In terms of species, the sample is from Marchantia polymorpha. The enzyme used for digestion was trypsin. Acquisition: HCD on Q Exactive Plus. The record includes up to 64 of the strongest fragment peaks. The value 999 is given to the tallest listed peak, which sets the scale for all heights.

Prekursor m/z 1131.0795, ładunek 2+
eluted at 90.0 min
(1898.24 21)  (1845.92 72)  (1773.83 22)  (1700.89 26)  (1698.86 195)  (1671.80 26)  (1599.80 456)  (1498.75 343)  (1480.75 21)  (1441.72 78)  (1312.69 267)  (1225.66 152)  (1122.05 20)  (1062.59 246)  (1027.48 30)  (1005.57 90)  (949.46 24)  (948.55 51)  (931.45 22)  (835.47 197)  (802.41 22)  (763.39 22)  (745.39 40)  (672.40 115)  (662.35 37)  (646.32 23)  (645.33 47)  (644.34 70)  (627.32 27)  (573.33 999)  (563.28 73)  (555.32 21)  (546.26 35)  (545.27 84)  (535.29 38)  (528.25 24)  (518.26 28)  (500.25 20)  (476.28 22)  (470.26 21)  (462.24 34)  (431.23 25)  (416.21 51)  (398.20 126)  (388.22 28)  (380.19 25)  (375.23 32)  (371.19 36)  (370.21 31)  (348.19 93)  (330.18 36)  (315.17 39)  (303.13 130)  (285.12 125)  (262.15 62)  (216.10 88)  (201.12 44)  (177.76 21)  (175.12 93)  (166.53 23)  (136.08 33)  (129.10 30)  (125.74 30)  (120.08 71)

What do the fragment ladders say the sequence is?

For the precursor at m/z 1131.0795 in charge state 2+, the neutral mass is 2260.144 Da.

The y ions, taken from the C-terminus, build up from water plus a proton (19.018):
y1 175.12: +156.10 = R
y2 262.15: +87.03 = S
y3 375.23: +113.08 = L/I
y4 476.28: +101.05 = T
y5 573.33: +97.05 = P
y6 672.40: +99.07 = V
y7 835.47: +163.07 = Y
y8 948.55: +113.08 = L/I
y9 1005.57: +57.02 = G
y10 1062.59: +57.02 = G
y11 1225.66: +163.07 = Y
y12 1312.69: +87.03 = S
y13 1441.72: +129.03 = E
y14 1498.75: +57.03 = G
y15 1599.80: +101.05 = T
y16 1698.86: +99.06 = V
y17 1845.92: +147.06 = F
Last y ion to whole peptide (MH+): 415.23 = residues left unassigned

Starting from a proton (1.007), the b series reads from the N-terminus:
b2 216.10: +215.09 = perhaps N + T, or Q + S (order unknown)
b3 303.13: +87.03 = S
b4 416.21: +113.08 = L/I
b5 563.28: +147.07 = F
b6 662.35: +99.07 = V
b 949.46: +287.11 = perhaps T + W (order unknown)

So far the sequence reads [215.09]SLFVTGESYGGLYVPTLSR, with masses in place of the unread parts. I and L are not distinguished.

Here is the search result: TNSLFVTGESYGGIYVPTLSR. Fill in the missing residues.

TN accounts for the 215.09 gap (calc. 215.091).
Peptide mass: 2260.138 Da (calculated).

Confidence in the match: 0.99
Interpreted peaks: imm. F 120.08, imm. Y 136.08, y1+ 175.12, internal SL 201.12, b2+ 216.10, y2+ 262.15, b3-H2O+ 285.12, b3+ 303.13, internal NSL 315.17, internal SLF-H2O 330.18, internal SLF 348.19, y3+ 375.23, a4+ 388.22, b4-H2O+ 398.20, b4+ 416.21, y4+ 476.28, b5-H2O+ 545.27, y5-H2O+ 555.32, b5+ 563.28, y5+ 573.33, b6-H2O+ 644.34, b6+ 662.35, y6+ 672.40, b7-H2O+ 745.39, b8-H2O+ 802.41, y7+ 835.47, b9-H2O+ 931.45, y8+ 948.55, b9+ 949.46, y9+ 1005.57, y10+ 1062.59, y11+ 1225.66, y12+ 1312.69, y13+ 1441.72, y14-H2O+ 1480.75, y14+ 1498.75, y15+ 1599.80, y16+ 1698.86, y17+ 1845.92